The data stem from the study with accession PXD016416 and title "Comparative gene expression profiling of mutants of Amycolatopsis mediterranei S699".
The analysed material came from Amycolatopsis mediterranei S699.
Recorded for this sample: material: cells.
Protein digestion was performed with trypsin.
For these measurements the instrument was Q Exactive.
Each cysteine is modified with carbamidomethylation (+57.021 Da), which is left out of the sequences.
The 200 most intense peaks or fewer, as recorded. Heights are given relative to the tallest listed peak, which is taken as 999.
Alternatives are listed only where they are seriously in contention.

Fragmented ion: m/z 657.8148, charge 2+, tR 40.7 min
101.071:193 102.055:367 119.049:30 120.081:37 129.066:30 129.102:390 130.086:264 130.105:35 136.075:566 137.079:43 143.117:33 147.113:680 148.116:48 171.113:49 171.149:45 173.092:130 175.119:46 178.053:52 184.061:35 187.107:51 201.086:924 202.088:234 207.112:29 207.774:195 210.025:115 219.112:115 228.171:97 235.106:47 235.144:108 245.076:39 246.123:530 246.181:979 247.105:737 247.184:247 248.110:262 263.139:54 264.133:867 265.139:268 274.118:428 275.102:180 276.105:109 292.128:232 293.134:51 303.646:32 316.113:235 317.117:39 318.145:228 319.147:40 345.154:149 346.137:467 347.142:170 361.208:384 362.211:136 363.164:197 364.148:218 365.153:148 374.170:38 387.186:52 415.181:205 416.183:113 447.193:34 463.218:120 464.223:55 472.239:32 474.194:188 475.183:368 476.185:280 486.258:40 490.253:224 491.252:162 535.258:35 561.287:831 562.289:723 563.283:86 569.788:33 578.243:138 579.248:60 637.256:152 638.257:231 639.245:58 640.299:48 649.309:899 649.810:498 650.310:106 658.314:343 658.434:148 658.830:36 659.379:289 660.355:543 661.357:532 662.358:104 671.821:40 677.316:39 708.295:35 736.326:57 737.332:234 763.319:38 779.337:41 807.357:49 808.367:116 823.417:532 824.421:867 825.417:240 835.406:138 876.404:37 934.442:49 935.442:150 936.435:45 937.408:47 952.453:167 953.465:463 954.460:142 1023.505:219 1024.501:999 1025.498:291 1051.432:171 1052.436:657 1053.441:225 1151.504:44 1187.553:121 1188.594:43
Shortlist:
1. QYAEYVAEDVK, probability 99%
PTMs: none
Chemical formula: C59H87N13O21
Calculated monoisotopic mass: 1313.6139 Da
Explained intensity: 52%
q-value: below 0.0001
Protein: Small ribosomal subunit protein uS3 (rpsC, A0A9R0NRB5)
Position in protein: 27-37
Measured neutral mass: 1313.615 Da
Stretches of unproven order: Q1-Y2
Marked peaks:
- 246.18: y2
- 201.09: internal-AE
- 264.13: a2
- 561.29: y5
- 147.11: y1
- 136.08: immonium Y
- 660.36: y6
- 823.42: y7
- 346.14: b3-17
- 274.12: b2-18
- 129.10: y1-18
- 361.21: y3
- 475.18: b4-17
- 102.06: immonium E
- 265.14: a2 13C
- 130.09: y1-17
- 247.18: y2 13C
- 316.11: internal-AED
- 202.09: internal-AE 13C
- 292.13: b2
- 490.25: y4
- 1023.51: y9
- 364.15: internal-YAE
- 415.18: internal-VAED
- 363.16: b3
- 101.07: a1
- 474.19: b4-18
- 275.10: b2-17
- 1051.43: b9-18
- 347.14: b3-17 13C
- 952.45: y8
- 637.26: b5-18
- 935.44: y8-17
- 345.15: b3-18
- 362.21: y3 13C
- 173.09: internal-AE-28
- 463.22: internal-AEYV
- 416.18: internal-VAED 13C
- 235.14: internal-YV-28
- 228.17: y2-18
- 736.33: b6-18
- 464.22: internal-AEYV 13C
- 263.14: internal-YV
- 293.13: b2 13C
- 171.11: internal-VA
- 934.44: y8-18
- 807.36: b7-18
- 148.12: y1 13C
- 235.11: internal-YA
- 137.08: immonium Y 13C
- 317.12: internal-AED 13C
- 245.08: internal-ED
- 130.11: y1-18 13C
- 143.12: internal-VA-28
- 472.24: y4-18
- 207.11: internal-YA-28